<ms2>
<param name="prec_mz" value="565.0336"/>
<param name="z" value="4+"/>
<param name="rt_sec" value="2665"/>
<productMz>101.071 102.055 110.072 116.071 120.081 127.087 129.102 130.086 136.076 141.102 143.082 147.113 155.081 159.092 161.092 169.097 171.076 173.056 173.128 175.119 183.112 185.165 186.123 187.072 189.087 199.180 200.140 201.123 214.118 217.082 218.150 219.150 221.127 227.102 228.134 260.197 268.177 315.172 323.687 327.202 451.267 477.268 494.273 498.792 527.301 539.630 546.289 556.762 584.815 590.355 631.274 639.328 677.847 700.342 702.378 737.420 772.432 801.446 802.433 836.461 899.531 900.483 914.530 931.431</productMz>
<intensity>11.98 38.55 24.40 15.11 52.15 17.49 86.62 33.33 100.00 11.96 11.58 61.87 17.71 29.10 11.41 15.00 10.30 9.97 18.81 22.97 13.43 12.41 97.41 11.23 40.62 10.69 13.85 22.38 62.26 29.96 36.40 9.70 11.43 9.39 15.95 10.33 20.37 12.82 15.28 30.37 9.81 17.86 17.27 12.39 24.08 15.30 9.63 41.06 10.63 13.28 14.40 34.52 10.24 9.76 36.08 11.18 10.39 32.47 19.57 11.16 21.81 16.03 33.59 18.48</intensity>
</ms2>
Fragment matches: y1 147.113, y2 218.150, y8 899.531, y9²⁺ 498.792, y10²⁺ 527.301, y11²⁺ 584.815, y13²⁺ 677.847, b12²⁺ 631.274, y1-H2O 129.102, y1-NH3 130.086, y2-H2O 200.140, y2-NH3 201.123, b2-NH3 268.177, b4-NH3 494.273, imm(E) 102.055, imm(Y) 136.076
Ranking:
* KRPEYGGDGEDGPPVKDLEAK	0.90
Mass error: +1.4 ppm
Intensity explained: 34%
Backbone bonds with an ion: 7 of 20
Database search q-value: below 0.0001
Organism: Drosophila melanogaster
Measured neutral mass: 2256.105 Da
Order not fixed by the main ion series: K1-D8, G9-E10, P14-E19

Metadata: This one is from Drosophila melanogaster. The proteins had been digested by trypsin. How were the spectra acquired? On Q Exactive, using HCD.